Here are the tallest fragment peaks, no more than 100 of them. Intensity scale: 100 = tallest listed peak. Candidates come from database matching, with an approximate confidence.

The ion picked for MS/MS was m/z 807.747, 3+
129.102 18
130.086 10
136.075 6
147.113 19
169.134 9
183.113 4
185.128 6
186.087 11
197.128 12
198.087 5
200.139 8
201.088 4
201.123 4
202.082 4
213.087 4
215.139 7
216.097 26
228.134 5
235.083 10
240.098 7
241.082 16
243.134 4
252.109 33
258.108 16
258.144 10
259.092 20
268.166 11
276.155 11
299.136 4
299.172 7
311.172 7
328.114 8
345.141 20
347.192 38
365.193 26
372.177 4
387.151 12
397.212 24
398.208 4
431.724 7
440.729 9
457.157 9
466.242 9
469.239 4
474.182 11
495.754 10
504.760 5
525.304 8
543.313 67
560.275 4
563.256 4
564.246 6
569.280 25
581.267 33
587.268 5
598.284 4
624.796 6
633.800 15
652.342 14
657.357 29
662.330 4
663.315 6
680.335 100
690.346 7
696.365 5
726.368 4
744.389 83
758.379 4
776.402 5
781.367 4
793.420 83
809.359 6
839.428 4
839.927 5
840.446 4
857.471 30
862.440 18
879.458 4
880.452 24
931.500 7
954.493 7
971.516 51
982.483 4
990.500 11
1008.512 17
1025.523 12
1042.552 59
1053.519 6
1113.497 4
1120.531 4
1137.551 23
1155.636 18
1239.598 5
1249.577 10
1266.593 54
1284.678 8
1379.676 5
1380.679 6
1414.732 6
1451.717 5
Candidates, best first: {"NHLTDVLSQEEIANLSNPVAEK": "99%"}
Monoisotopic mass: 2420.2183 Da | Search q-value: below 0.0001 | Source protein: Nucleoprotein TPR (LOC113495827, A0A7E5VQQ7)
Peak labels: 129.10 y1-H2O, 130.09 y1-NH3, 147.11 y1, 169.13 int PV-CO, 183.11 int LS-H2O, 185.13 int IA, 186.09 int AN, 197.13 int PV, 198.09 int SQ-H2O, 200.14 int NL-CO, 201.09 int AE, 201.12 int LS, 202.08 int SN, 215.14 int LT, 216.10 int SQ, 228.13 int NL, 235.08 b2-NH3, 240.10 int QE-H2O, 241.08 int EE-H2O, 243.13 int EI, 252.11 b2, 258.11 int QE, 258.14 y2-H2O, 259.09 int EE, 268.17 int PVA, 276.16 y2, 299.14 int SNP, 299.17 int IAN, 311.17 int NPV, 345.14 int SQE, 347.19 y3, 365.19 b3, 372.18 int EEI, 387.15 int QEE, 397.21 b7²⁺, 431.72 b8-H2O²⁺, 440.73 b8²⁺, 466.24 b4, 474.18 int SQEE, 495.75 b9-H2O²⁺, 504.76 b9²⁺, 525.30 y5-H2O, 543.31 y5, 560.28 b10-H2O²⁺, 563.26 b5-H2O, 564.25 b5-NH3, 569.28 b10²⁺, 581.27 b5, 624.80 b11-H2O²⁺, 633.80 b11²⁺, 652.34 a6, 657.36 y6, 662.33 b6-H2O, 663.32 b6-NH3, 680.34 b6, 690.35 b12²⁺, 744.39 y7, 793.42 b7, 839.43 b15²⁺, 839.93 b15²⁺ 13C, 840.45 y8-NH3, 857.47 y8, 862.44 b8-H2O, 880.45 b8, 954.49 y9-NH3, 971.52 y9, 990.50 b9-H2O, 1008.51 b9, 1025.52 y10-NH3, 1042.55 y10, 1120.53 b10-NH3, 1137.55 b10, 1155.64 y11, 1249.58 b11-NH3, 1266.59 b11, 1284.68 y12, 1379.68 b12, 1380.68 b12 13C

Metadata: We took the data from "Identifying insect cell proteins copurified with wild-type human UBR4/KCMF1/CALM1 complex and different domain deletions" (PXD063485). Sample: Trichoplusia ni. The sample: strain: High Five cells; material: purified recombinant human UBR4/KCMF1/CALM1 complex with copurified insect proteins; extract: HisTrap affinity and size-exclusion purification. Enzymatic digestion was performed using trypsin. Setup: Orbitrap Exploris 480, HCD.